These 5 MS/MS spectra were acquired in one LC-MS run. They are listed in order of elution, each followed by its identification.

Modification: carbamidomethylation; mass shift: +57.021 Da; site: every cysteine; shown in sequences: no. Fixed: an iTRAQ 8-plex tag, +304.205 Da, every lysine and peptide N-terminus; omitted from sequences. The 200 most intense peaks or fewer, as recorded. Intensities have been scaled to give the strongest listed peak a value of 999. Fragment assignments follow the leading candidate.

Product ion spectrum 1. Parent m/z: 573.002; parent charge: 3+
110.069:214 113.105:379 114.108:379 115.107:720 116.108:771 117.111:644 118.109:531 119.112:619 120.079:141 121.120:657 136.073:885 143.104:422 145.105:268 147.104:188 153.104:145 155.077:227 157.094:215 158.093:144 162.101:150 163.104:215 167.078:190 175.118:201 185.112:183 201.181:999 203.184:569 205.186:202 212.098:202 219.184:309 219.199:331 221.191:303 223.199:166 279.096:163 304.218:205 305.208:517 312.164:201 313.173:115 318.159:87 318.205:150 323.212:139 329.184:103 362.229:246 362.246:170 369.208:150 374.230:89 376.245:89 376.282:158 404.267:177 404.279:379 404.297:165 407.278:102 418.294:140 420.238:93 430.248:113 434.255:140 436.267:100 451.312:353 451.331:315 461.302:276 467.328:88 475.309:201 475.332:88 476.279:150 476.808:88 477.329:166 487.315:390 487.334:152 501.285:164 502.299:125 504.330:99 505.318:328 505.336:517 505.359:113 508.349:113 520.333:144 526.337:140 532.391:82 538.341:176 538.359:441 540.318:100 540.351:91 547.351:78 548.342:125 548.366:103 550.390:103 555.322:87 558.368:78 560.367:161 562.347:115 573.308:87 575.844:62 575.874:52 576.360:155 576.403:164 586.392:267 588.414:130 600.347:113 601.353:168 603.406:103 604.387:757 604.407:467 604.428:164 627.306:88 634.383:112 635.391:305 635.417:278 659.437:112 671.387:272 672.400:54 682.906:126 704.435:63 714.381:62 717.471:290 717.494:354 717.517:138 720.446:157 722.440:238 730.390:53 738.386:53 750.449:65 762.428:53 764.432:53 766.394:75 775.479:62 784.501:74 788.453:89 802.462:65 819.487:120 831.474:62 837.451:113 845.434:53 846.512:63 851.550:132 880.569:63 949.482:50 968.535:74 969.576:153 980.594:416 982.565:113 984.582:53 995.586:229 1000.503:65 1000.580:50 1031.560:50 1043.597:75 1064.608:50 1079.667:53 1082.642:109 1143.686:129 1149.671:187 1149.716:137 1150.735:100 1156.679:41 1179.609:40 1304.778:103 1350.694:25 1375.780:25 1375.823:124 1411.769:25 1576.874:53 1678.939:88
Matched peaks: 113.11 [reporter]; 114.11 [reporter]; 115.11 [reporter]; 116.11 [reporter]; 117.11 [reporter]; 118.11 [reporter]; 119.11 [reporter]; 121.12 [reporter]; 136.07 [imm Y]; 318.21 [y3++]; 376.28 [a1]; 404.28 [b1]; 451.31 [y1]; 477.33 [a2]; 487.32 [b2-H2O]; 505.34 [b2]; 520.33 [y2-H2O]; 538.36 [y2]; 576.40 [a3]; 586.39 [b3-H2O]; 604.41 [b3]; 635.39 [y3]; 704.44 [y4-H2O]; 717.47 [b4]; 722.44 [y4]; 837.45 [y5]; 995.59 [b6]; 1064.61 [b7-H2O]
Likeliest peptide: VTVIYDSPSK
Assignment confidence: very strong
PTMs: only the fixed ones; Calculated monoisotopic mass: 1715.9919 Da; Bonds covered: 9 of 9; Neutral mass: 1715.984 Da; Residues the ladder does not order: none

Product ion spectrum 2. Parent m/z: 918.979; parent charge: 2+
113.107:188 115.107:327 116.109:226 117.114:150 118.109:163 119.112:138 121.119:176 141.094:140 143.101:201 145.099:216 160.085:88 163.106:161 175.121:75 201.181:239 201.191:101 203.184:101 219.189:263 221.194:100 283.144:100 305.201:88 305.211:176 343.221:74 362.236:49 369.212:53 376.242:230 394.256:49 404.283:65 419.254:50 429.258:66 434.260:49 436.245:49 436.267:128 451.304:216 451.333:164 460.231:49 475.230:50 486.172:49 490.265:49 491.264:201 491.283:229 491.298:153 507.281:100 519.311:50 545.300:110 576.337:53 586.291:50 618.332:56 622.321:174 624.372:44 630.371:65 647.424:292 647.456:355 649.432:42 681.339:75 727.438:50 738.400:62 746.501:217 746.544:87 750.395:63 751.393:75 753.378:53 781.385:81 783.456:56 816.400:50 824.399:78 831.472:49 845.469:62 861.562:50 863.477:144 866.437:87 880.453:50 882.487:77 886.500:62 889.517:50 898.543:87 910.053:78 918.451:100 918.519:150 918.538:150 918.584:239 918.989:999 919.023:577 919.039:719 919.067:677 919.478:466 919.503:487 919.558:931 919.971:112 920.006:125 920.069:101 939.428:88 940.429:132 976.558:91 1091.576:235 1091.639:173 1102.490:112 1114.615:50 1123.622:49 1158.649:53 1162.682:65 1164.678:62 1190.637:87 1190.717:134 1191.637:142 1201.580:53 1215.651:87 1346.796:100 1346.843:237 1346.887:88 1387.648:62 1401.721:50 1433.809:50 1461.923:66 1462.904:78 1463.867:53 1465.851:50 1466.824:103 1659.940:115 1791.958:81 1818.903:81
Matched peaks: 113.11 [reporter]; 115.11 [reporter]; 116.11 [reporter]; 117.11 [reporter]; 118.11 [reporter]; 119.11 [reporter]; 121.12 [reporter]; 436.25 [b1]; 507.28 [b2]; 622.32 [b3]; 824.40 [b5]; 898.54 [y5]; 939.43 [b6]; 1102.49 [b7]; 1201.58 [b8]; 1215.65 [y8]; 1401.72 [y10]
Likeliest peptide: MADMADYVGQK
Assignment confidence: strong
PTMs: only the fixed ones; Calculated monoisotopic mass: 1835.9371 Da; Bonds covered: 7 of 10; Neutral mass: 1835.943 Da; Residues the ladder does not order: M4-A5, G9-K11

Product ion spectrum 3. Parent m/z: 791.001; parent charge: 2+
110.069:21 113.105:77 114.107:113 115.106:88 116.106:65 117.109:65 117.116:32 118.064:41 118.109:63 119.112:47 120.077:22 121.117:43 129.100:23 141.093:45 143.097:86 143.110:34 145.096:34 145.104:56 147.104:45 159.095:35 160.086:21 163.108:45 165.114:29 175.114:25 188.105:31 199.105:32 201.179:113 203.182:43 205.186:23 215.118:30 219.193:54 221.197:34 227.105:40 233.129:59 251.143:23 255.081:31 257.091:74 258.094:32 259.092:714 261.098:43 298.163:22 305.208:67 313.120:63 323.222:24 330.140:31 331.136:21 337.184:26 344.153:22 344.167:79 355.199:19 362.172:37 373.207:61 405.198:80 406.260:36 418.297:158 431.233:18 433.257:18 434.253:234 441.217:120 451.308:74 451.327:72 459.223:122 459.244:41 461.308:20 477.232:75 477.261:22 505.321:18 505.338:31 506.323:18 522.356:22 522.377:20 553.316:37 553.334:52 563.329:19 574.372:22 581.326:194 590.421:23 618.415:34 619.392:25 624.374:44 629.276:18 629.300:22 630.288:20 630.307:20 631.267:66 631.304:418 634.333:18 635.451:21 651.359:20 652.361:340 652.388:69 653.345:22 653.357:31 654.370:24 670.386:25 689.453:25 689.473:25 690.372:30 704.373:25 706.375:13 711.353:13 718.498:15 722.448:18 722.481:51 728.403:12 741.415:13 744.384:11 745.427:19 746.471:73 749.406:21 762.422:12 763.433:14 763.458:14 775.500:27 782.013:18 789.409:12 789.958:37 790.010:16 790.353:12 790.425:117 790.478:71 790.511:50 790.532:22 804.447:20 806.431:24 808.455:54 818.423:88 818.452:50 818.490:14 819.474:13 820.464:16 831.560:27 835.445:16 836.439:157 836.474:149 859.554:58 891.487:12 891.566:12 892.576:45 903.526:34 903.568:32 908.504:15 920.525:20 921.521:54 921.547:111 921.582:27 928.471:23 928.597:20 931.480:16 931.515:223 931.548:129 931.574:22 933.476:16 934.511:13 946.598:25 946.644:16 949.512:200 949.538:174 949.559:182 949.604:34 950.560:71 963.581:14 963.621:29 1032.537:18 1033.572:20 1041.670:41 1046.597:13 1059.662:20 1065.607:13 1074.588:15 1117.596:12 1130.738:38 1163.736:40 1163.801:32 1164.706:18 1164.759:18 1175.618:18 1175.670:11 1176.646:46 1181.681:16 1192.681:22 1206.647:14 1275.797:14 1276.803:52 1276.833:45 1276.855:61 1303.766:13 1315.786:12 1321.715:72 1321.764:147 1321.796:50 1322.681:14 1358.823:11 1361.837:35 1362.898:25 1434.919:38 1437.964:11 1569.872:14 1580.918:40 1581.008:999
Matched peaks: 113.11 [reporter]; 114.11 [reporter]; 115.11 [reporter]; 116.11 [reporter]; 117.11 [reporter]; 117.12 [reporter]; 118.11 [reporter]; 119.11 [reporter]; 121.12 [reporter]; 418.30 [b1]; 451.33 [y1]; 505.34 [b2]; 522.36 [y2]; 590.42 [a3]; 618.42 [b3]; 635.45 [y3]; 689.45 [b4]; 722.48 [y4]; 746.47 [b5]; 782.01 [precursor-H2O++]; 831.56 [a6]; 859.55 [b6]; 892.58 [y6]; 928.60 [b7-H2O]; 946.60 [b7]; 963.62 [y7]; 1041.67 [b8-H2O]; 1059.66 [b8]; 1163.74 [y9]
Likeliest peptide: ISLAGLSLAK
Assignment confidence: strong
PTMs: only the fixed ones; Calculated monoisotopic mass: 1580.0123 Da; Bonds covered: 9 of 9; Neutral mass: 1579.987 Da; Residues the ladder does not order: none

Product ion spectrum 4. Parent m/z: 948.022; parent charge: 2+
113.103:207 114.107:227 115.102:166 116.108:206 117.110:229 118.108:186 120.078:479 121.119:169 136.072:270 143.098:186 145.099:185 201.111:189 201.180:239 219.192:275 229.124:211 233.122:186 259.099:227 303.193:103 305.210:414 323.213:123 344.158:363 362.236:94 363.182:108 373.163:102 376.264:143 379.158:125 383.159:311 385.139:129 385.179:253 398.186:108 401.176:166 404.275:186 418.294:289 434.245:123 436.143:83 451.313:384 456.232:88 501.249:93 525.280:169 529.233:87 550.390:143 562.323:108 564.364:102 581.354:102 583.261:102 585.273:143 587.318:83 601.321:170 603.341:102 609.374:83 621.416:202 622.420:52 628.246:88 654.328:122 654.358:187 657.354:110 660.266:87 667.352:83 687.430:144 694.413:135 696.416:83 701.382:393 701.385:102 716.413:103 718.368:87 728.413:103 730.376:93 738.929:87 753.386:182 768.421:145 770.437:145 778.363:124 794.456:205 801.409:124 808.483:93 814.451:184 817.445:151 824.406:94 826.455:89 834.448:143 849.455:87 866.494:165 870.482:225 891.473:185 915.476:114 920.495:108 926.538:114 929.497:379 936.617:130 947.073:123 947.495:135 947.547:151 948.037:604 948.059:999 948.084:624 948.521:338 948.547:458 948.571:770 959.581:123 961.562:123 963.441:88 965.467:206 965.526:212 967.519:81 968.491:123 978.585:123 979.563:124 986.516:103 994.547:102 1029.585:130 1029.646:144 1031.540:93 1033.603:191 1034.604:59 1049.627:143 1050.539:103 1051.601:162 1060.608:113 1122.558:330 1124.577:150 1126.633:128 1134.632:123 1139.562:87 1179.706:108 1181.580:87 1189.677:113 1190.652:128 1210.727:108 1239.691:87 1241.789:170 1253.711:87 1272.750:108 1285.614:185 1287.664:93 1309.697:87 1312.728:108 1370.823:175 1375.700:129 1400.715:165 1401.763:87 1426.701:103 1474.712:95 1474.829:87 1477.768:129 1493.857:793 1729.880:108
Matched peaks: 113.10 [reporter]; 114.11 [reporter]; 115.10 [reporter]; 116.11 [reporter]; 117.11 [reporter]; 118.11 [reporter]; 121.12 [reporter]; 362.24 [b1]; 654.33 [b3]; 716.41 [y8]; 817.45 [y9]; 866.49 [b5]; 961.56 [b6-H2O]; 979.56 [b6]; 1029.59 [y11]; 1179.71 [b8]; 1370.82 [y14]; 1493.86 [b12]
Likeliest peptide: GYEVILVTSGAVGLGR
Assignment confidence: strong
PTMs: only the fixed ones; Calculated monoisotopic mass: 1894.0831 Da; Bonds covered: 8 of 15; Neutral mass: 1894.029 Da; Residues the ladder does not order: V4-I5, S9-V12, G13-R16

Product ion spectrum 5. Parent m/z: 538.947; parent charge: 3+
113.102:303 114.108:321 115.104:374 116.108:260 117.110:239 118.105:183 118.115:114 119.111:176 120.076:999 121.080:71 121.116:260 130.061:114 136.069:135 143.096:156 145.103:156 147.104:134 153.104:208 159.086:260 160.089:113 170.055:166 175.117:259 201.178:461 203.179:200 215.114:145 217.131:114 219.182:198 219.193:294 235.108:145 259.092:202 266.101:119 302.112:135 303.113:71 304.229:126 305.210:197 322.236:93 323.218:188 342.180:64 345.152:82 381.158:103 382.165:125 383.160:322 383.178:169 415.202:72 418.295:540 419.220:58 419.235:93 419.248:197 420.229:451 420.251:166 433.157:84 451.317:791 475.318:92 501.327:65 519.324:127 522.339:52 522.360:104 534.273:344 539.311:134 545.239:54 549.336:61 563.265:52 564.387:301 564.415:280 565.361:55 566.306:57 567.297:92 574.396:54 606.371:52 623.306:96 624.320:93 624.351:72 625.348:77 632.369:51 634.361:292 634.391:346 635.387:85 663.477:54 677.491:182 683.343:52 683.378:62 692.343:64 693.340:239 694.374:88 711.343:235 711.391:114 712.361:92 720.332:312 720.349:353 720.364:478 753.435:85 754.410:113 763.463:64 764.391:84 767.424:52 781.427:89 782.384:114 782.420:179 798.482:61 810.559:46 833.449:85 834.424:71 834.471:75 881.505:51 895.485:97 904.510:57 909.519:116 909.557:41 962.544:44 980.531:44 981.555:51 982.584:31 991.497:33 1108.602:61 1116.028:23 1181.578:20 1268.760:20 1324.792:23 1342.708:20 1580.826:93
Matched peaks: 113.10 [reporter]; 114.11 [reporter]; 115.10 [reporter]; 116.11 [reporter]; 117.11 [reporter]; 118.11 [reporter]; 118.12 [reporter]; 119.11 [reporter]; 121.12 [reporter]; 175.12 [y1]; 305.21 [whole tag]; 419.25 [y3]; 534.27 [y4]; 567.30 [b2]; 624.32 [b3]; 693.34 [b4-H2O]; 720.35 [y5]; 764.39 [b5-H2O]; 782.38 [b5]; 833.45 [y6]; 895.49 [b6]; 991.50 [y8]
Likeliest peptide: DFGSALWDMIR
Assignment confidence: strong
PTMs: only the fixed ones; Calculated monoisotopic mass: 1613.8179 Da; Bonds covered: 7 of 10; Neutral mass: 1613.819 Da; Residues the ladder does not order: D1-F2, S4-A5, M9-I10

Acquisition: The sample comes from Arachis hypogaea. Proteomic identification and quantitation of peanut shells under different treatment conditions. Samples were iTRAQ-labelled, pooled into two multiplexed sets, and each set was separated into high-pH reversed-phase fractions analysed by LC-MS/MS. Recorded for this sample: run type: fraction series; material: shell; extract: high-pH reversed-phase peptide fraction; itraq channels: mixed treatment conditions. Peptides were produced with trypsin as the protease. MS instrument: TripleTOF 5600.